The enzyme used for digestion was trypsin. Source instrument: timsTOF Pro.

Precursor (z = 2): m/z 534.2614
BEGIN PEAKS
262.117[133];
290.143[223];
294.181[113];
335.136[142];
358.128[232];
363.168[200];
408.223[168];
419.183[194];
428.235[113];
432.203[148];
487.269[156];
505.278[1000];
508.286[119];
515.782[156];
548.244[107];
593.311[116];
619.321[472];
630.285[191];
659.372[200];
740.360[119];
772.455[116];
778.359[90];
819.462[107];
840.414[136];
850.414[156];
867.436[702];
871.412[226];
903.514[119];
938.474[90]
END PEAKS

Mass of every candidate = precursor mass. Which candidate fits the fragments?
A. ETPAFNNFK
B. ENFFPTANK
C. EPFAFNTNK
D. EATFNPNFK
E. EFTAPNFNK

Option D: EATFNPNFK. For the b and y ions, the match counts are 4 for A, 1 for B, 1 for C, 6 for D and 3 for E.

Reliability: 99%
Ions assigned:
ion	m/z
y2+	294.181
y3+	408.223
y4+	505.278
y5+	619.321
y7+	867.436
y8+	938.474
y4-H2O+	487.269
y7-NH3+	850.414
FN internal	262.117
TFN internal	363.168